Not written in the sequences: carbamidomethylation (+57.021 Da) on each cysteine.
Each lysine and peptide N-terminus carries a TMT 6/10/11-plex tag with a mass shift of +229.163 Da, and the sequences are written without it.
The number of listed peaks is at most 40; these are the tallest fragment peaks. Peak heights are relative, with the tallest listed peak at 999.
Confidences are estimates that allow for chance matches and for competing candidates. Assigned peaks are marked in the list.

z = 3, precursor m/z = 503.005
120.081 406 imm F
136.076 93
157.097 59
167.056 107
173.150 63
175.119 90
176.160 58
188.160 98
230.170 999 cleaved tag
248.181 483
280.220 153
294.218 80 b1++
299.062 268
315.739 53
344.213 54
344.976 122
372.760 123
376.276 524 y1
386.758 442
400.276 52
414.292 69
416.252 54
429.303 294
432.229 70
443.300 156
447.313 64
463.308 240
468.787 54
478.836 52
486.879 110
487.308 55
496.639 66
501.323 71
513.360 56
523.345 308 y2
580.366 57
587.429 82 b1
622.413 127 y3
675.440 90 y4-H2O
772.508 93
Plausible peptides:
#1 KARAVFK	very likely
Molecular formula: C62[13C]12H126N15[15N]3O14; Share of listed intensity explained: 40%; Protein: U3 small nucleolar RNA-associated protein 6 homolog (Utp6, Q8VCY6); Protein positions: 493-499; Order not shown by the fragments: A2-A4

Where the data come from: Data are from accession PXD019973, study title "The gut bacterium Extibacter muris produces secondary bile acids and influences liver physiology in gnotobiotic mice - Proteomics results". Taxonomy: Mus musculus. Experimental condition: material: liver. Enzymatic digestion was performed using trypsin. MS/MS acquired on Q Exactive HF.